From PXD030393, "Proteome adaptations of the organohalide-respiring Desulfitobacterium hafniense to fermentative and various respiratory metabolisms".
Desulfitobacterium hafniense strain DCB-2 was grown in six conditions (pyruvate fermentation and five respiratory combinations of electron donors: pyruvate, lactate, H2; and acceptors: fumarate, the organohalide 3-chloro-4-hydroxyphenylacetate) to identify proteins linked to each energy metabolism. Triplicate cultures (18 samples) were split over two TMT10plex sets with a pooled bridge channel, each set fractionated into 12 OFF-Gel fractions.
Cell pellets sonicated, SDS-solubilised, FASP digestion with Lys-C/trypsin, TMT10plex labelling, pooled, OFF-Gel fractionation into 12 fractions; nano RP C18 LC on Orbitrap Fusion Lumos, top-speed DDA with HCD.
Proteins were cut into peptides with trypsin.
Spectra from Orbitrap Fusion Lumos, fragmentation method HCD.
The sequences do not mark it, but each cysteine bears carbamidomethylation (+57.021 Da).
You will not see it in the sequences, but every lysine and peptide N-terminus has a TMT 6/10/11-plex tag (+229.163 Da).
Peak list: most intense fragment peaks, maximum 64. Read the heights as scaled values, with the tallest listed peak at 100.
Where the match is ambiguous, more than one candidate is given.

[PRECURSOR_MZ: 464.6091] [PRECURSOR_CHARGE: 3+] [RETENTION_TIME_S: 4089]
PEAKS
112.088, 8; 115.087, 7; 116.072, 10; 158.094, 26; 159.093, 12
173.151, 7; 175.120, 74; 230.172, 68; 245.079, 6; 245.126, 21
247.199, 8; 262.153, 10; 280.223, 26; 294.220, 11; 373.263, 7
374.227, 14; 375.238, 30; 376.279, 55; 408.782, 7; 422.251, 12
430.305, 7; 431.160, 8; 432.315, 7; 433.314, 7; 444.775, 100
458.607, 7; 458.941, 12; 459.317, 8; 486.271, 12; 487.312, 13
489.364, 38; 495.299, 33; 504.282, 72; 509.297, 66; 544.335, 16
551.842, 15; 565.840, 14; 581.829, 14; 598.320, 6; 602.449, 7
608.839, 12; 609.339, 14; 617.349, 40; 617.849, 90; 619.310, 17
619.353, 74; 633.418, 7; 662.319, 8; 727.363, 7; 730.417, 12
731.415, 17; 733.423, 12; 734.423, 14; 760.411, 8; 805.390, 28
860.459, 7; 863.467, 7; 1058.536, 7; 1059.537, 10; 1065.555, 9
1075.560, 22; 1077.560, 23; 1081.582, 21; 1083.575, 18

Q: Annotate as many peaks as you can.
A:
- 175.120: y1 +R
- 262.153: y2 +S
- 375.238: y3 +L
- 504.282: y4 +E
- 619.310: y5 +D
- 805.390: y6 +W
- 294.220: b1(2+) +K
- 444.775: b3(2+) +WD
- 509.297: b4(2+) +E
- 565.840: b5(2+) +L
- 158.094: y1-NH3
- 245.126: y2-NH3
- 486.271: y4-H2O
- 458.607: p-H2O(3+)
- 431.160: int(WDE)
- 112.088: Imm-R-NH3
- 159.093: Imm-W
- 230.172: tag ion
- 458.941: p-H2O(3+)+i

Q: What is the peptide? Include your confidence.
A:
1) KWDELSR, 99%

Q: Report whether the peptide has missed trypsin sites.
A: 1 missed: after K1.